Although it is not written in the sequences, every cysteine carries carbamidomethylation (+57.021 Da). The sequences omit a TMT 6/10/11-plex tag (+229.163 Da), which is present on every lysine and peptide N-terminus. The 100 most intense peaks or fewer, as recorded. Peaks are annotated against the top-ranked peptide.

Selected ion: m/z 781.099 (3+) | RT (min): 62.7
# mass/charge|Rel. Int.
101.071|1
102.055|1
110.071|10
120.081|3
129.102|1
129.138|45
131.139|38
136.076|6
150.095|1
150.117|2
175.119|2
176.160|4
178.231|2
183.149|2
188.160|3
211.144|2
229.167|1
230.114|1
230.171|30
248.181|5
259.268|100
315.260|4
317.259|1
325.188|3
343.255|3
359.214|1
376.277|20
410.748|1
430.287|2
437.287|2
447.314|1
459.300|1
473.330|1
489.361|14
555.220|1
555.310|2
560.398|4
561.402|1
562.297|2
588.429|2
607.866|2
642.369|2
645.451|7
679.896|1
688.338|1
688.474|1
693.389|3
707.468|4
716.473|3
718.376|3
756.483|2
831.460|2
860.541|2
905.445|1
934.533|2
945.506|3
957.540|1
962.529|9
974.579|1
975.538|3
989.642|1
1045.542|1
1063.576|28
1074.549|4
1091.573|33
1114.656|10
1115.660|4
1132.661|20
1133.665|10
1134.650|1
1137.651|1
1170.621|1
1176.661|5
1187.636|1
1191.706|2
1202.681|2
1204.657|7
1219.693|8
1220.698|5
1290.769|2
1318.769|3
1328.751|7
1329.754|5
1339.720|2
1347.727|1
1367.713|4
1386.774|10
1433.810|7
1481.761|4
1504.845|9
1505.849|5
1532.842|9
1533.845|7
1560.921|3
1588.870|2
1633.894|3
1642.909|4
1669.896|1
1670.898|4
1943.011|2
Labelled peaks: 376.277 -> y1; 489.361 -> y2; 588.429 -> y3; 645.451 -> y4; 860.541 -> y6; 974.579 -> y7; 1137.651 -> y8; 962.529 -> b6; 1091.573 -> b7; 1204.657 -> b8; 1367.713 -> b9; 1481.761 -> b10; 756.483 -> y5-17; 555.310 -> b3-17; 718.376 -> b4-17; 831.460 -> b5-17; 945.506 -> b6-17; 1074.549 -> b7-17; 1187.636 -> b8-17; 934.533 -> a6; 1063.576 -> a7; 1176.661 -> a8; 1339.720 -> a9; 562.297 -> internal REYL; 101.071 -> imm(Q); 102.055 -> imm(E); 136.076 -> imm(Y); 230.171 -> whole tag; 129.138 -> reporter ion; 131.139 -> reporter ion
Possible sequences:
1. GREYLNEIYNSQGVLK | almost certain, 99%
PTMs: only the fixed ones; Chemical formula: C99[13C]8H171N25[15N]2O31; Intensity explained: 45%; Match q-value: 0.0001; Source protein: Uncharacterized protein YybI (yybI, P37495); Position in protein: 177-192; Measured neutral mass: 2340.275 Da

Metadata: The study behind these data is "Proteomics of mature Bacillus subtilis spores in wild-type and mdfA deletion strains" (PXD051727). The material is from Bacillus subtilis PY79. Recorded for this sample: strain: PY79; material: mature spores; extract: high pH reversed-phase peptide fraction; fraction: 4. The digest was prepared with trypsin. The experiment used Orbitrap Fusion as its mass spectrometer.